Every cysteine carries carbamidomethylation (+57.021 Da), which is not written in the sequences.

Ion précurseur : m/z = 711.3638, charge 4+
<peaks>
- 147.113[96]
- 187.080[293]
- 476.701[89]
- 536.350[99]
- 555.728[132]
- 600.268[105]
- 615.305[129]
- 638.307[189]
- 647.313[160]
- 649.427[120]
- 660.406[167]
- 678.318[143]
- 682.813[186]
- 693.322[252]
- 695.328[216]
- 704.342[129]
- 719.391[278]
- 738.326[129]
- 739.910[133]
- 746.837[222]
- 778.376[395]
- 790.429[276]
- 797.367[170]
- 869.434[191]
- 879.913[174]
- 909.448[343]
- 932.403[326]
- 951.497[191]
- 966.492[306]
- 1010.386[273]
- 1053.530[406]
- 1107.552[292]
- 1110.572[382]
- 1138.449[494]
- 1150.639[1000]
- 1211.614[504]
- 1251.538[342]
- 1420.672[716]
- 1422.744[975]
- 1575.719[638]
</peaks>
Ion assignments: 147.11 -> y(1) +K, 536.35 -> y(4) +YII, 649.43 -> y(5) +L, 1150.64 -> y(10), 739.91 -> y(14)++, 790.43 -> y(22)+++, 1010.39 -> b(10), 1138.45 -> b(11) +Q, 1251.54 -> b(12) +L, 682.81 -> b(13)++ +I, 746.84 -> b(15)++ +GA, 797.37 -> b(16)++ +T, 738.33 -> b(15)-NH3++, 1575.72 -> b(16)-H2O
Call: [Formyl]-SADGDEGGRHQLIGATVGSDNKLYIIK
Probability: 35%
Observed mass: 2841.426 Da

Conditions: The sample originates from Chlamydomonas reinhardtii. Sample details: material: cells, membrane-enriched pellet; treatment: control (UV-B blocked); time: 16 h; medium: High Salt Medium. Protease used: trypsin. The spectra were recorded on Q Exactive HF.